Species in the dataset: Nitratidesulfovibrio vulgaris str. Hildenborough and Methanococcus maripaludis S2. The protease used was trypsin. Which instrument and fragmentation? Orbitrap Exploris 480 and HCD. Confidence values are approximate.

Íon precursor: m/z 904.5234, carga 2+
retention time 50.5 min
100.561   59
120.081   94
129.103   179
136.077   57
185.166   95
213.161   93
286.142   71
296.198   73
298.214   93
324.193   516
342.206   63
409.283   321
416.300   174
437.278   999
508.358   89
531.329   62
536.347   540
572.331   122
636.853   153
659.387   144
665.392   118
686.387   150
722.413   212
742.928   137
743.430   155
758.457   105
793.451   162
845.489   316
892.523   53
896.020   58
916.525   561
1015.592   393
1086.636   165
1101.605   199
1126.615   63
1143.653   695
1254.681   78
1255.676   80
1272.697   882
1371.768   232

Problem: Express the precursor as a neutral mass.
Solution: Take the m/z, subtract 1.00728, multiply what remains by 2, and you get 1807.032 Da.

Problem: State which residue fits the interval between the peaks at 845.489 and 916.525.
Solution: The distance between the peaks is 71.036, which fits the residue mass of alanine (A), 71.037.

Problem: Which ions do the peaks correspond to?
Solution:
ion	m/z
y_3 +RLK	416.300
y_4 +D	531.329
y_5 +Q	659.387
y_6 +V	758.457
y_7 +S	845.489
y_8 +A	916.525
y_9 +V	1015.592
y_10 +A	1086.636
y_11 +G	1143.653
y_11^2+	572.331
y_12 +E	1272.697
y_12^2+	636.853
y_13 +V	1371.768
y_13^2+	686.387
y_14^2+ +L	742.928
b_3 +(-17.03)-QLV	324.193
b_4 +L	437.278
b_5 +V	536.347
b_6 +E	665.392
b_7 +G	722.413
b_8 +A	793.451
b_9 +V	892.523
y_1-18	129.103
y_12-18	1254.681
y_12-17	1255.676
a_3	296.198
a_4	409.283
internal LV-28	185.166
internal LV	213.161
internal VEG	286.142
internal LVE	342.206
y_14^2+ 13C	743.430

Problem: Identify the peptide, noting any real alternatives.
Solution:
* (-17.03)-QLVLVEGAVASVQDRLK (99%)

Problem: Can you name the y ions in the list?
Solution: y3, y4, y5, y6, y7, y8, y9, y10, y11, y12, y13 and y14.

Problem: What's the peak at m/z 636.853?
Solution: Ion y_12^2+ is the peak at m/z 636.853: the last 12 residues (EGAVASVQDRLK), charge 2+.